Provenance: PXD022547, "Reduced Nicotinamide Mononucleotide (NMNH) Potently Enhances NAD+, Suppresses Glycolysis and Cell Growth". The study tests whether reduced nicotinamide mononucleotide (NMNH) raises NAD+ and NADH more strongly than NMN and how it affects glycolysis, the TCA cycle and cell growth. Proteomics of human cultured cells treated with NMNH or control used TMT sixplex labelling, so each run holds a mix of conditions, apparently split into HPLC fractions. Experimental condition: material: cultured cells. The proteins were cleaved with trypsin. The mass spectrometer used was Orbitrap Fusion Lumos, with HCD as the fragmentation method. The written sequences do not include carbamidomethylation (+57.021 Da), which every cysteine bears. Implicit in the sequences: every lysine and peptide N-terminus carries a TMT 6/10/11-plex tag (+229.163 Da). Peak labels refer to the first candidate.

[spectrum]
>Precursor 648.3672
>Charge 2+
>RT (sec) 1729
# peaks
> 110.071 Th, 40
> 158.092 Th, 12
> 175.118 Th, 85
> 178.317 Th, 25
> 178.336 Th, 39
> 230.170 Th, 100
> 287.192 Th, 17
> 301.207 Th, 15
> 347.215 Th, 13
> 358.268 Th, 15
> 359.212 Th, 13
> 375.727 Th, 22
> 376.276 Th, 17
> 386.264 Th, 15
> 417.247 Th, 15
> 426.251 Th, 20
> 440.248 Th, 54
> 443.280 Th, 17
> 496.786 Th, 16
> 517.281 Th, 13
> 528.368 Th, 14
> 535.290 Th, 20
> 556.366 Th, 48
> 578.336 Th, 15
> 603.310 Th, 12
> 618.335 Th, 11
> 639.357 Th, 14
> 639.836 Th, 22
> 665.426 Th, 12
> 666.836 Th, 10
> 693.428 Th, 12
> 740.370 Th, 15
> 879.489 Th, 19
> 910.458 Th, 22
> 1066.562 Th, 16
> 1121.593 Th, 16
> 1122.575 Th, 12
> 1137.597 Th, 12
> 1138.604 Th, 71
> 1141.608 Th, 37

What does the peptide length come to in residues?
10 residues in total.

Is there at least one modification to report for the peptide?
No modifications to list.

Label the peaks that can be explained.
* 175.118 = y1 +R
* 417.247 = y3 +LE
* 603.310 = y5 +GE
* 740.370 = y6 +H
* 287.192 = b1 +G
* 386.264 = b2 +V
* 443.280 = b3 +G
* 556.366 = b4 +L
* 693.428 = b5 +H
* 347.215 = b5++
* 375.727 = b6++ +G
* 879.489 = b7 +E
* 440.248 = b7++
* 496.786 = b8++ +L
* 158.092 = y1-NH3
* 358.268 = a2
* 528.368 = a4
* 665.426 = a5
* 639.357 = precursor-H2O++
* 110.071 = imm(H)
* 230.170 = whole tag

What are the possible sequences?
GVGLHGELER [99%]

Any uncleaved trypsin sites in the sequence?
No.

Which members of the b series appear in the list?
b1, b2, b3, b4, b5, b6, b7 and b8.

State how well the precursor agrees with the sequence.
A theoretical m/z of 648.3671 puts the error at +0.2 ppm.